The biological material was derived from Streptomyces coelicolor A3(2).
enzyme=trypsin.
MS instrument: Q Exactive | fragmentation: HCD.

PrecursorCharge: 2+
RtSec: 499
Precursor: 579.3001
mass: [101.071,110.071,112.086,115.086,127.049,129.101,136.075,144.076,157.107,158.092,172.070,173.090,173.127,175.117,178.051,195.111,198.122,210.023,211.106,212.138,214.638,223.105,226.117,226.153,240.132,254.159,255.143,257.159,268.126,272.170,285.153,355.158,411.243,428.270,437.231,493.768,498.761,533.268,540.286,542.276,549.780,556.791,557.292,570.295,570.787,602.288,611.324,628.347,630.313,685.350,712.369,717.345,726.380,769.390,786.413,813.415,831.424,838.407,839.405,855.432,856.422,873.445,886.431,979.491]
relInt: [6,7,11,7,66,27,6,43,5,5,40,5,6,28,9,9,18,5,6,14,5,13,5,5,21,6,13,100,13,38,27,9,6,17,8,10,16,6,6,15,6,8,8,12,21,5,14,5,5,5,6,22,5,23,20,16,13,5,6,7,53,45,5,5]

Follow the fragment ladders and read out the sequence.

Charge 2+ and m/z 579.3001 put the neutral mass of the precursor at 1156.586 Da.

y series, reading in from the C-terminus, initial value water plus a proton (19.018):
y1 175.117: +156.099 = R
y2 272.170: +97.053 = P
y3 428.270: +156.100 = R
y5 628.347: +200.077 = possibly A + E
y7 786.413: +158.066 = possibly A + S, or G + T
y8 873.445: +87.032 = S
How far from the last y ion to MH+? 284.15 = possibly Q + R

b series | from N-terminus | start H+ (1.007):
b1 172.070: +171.063 = N with the terminal +57.02
b2 285.153: +113.083 = L/I
b? 886.431: +601.278 = an unresolved gap
Subtracting water and the last b ion from MH+: 253.15 = possibly P + R

Together the steps give (cam)-NLS<gap 158.066><gap 200.077>RPR, with each open stretch written as its mass. L = Leu or Ile.

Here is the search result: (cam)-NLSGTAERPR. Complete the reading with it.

158.066 = GT (calculated 158.069)
200.077 = AE (calculated 200.080)
Whole peptide: calculated 1156.595 Da, measured 1156.586.

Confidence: 90%
Ions assigned:
a2	257.159
y8-NH3	856.422
y8	873.445
a1	144.076
b1	172.070
y2	272.170
y1	175.117
b2	285.153
y7-NH3	769.390
precursor-NH3^2+	570.787
y7	786.413
y3	428.270
y5-NH3	611.324
y2-NH3	255.143
b2-NH3	268.126
precursor-H2O^2+	570.295
imm R-NH3	112.086
y9^2+	493.768
b3-NH3	355.158
y8^2+	437.231
y8-H2O	855.432
y3-NH3	411.243
y6-NH3	712.369
y2-H2O	254.159
y4-NH3	540.286
y5	628.347
b8	886.431
y1-NH3	158.092
int. TA	173.090
y1-H2O	157.107